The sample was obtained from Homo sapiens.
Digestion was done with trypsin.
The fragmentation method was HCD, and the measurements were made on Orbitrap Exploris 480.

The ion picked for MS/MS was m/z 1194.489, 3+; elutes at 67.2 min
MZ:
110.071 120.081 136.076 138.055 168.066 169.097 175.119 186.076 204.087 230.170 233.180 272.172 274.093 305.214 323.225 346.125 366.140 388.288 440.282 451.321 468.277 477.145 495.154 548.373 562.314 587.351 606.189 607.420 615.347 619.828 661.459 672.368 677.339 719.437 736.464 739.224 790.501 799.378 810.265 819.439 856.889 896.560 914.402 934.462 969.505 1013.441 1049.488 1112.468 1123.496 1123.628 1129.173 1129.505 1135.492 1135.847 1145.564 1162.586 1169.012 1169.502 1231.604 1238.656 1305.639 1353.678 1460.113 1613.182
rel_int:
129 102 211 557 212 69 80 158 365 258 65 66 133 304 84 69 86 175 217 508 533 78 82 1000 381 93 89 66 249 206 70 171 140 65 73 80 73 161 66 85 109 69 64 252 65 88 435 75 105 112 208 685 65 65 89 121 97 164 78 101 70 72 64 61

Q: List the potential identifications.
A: [+304.2071]-YFGFDDLS[+79.9663]ES[+79.9663]EDDEDDDC[+57.0215]QVERK[+304.2071]
P(correct): 99%
Alternatives: nothing close

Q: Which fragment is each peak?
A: immonium F at 120.081, immonium Y at 136.076, intact tag at 305.214, a1+ at 440.282, y1+ at 451.321, b1+ at 468.277, y6++ at 562.314, a2+ at 587.351, y2+ at 607.420, b2+ at 615.347, y7++ at 619.828, b3+ at 672.368, y8++ at 677.339, y3-NH3+ at 719.437, y3+ at 736.464, y10++ at 799.378, b4+ at 819.439, y11++ at 856.889, y12++ at 914.402, b5+ at 934.462, y14-H3PO4++ at 1013.441, b6+ at 1049.488, y6+ at 1123.628, b7+ at 1162.586, b8-H3PO4+ at 1231.604, y7+ at 1238.656, y8+ at 1353.678